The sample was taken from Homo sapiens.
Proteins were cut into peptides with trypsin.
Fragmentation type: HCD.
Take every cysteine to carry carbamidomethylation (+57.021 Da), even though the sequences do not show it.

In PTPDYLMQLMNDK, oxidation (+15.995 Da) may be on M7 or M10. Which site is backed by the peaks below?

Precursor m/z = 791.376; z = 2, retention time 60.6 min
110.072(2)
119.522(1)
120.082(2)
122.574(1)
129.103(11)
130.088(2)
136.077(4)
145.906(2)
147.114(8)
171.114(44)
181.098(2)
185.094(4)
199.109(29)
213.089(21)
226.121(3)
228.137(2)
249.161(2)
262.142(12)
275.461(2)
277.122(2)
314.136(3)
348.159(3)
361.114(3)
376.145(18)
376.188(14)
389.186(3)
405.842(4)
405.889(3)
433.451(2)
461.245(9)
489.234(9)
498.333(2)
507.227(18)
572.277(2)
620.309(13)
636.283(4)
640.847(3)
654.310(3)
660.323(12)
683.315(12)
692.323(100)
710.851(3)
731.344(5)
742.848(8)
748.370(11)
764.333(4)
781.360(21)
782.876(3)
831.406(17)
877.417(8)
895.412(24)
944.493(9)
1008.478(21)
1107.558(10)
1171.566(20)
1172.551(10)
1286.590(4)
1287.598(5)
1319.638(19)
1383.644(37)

Modification at M7 explains y4 at 507.227, y5 at 620.309 and y6 at 748.370; modification at M10 does not. The modification resides on M7; written in full, PTPDYLM(ox)QLMNDK.

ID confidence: confident, 99%
Peak identities:
147.11 → y1
262.14 → y2
376.19 → y3
507.23 → y4
620.31 → y5
748.37 → y6
895.41 → y7
1008.48 → y8
1171.57 → y9
1286.59 → y10
1383.64 → y11
692.32 → y11^2
742.85 → y12^2
199.11 → b2
129.10 → y1-H2O
130.09 → y1-NH3
731.34 → y6-NH3
831.41 → y7-CH4SO
944.49 → y8-CH4SO
1107.56 → y9-CH4SO
1319.64 → y11-CH4SO
660.32 → y11-CH4SO^2
683.32 → y11-H2O^2
710.85 → y12-CH4SO^2
181.10 → b2-H2O
171.11 → a2
782.88 → p-NH3^2
185.09 → internal PD-CO
213.09 → internal PD
314.14 → internal TPD
389.19 → internal LM(ox)Q
764.33 → internal PDYLM(ox)Q
136.08 → imm. Y
1287.60 → y10 13C